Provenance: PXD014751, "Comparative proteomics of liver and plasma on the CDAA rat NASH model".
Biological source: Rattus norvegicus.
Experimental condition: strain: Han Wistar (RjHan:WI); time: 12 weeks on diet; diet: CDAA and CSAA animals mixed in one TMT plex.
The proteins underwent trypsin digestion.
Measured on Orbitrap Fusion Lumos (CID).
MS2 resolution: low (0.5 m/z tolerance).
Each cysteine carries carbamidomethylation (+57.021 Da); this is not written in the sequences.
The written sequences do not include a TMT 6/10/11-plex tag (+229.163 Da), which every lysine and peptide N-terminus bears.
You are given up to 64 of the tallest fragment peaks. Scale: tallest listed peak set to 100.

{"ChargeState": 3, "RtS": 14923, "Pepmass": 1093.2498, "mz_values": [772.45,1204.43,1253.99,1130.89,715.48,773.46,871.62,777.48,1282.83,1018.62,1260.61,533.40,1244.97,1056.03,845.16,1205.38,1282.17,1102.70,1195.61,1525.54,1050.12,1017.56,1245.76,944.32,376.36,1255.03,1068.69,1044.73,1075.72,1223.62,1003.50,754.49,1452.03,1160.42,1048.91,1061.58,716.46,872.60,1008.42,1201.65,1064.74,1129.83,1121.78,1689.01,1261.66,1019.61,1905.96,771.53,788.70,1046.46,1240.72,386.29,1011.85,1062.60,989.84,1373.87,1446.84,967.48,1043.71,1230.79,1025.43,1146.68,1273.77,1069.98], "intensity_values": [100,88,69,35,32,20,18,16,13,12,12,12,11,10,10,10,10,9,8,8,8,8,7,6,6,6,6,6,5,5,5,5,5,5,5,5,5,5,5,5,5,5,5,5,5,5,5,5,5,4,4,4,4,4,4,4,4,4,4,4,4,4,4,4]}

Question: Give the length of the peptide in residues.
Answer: 25 residues long.

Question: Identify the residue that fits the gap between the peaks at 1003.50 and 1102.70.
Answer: With a residue mass of 99.07, valine (V) matches the gap of 99.20.

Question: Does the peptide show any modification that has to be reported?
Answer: Modifications to report: none.

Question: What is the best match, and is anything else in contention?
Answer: GVFPFPEVSQEELSEINQFVGPLEK (0.99)

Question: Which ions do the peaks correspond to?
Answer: [(376.36, "y1"), (386.29, "b2"), (533.40, "b3"), (715.48, "y4"), (716.46, "y4+i"), (754.49, "y5-H2O"), (772.45, "y5"), (773.46, "y5+i"), (777.48, "b5"), (788.70, "b12^2"), (845.16, "b13^2"), (871.62, "y6"), (872.60, "y6+i"), (1003.50, "b7"), (1018.62, "y7"), (1019.61, "y7+i"), (1102.70, "b8"), (1121.78, "b18-H2O^2"), (1130.89, "b18^2"), (1146.68, "y8"), (1204.43, "b19^2"), (1244.97, "b20-H2O^2"), (1253.99, "b20^2"), (1260.61, "y9"), (1261.66, "y9+i"), (1282.17, "b21^2"), (1373.87, "y10"), (1452.03, "b24^2"), (1689.01, "b13")]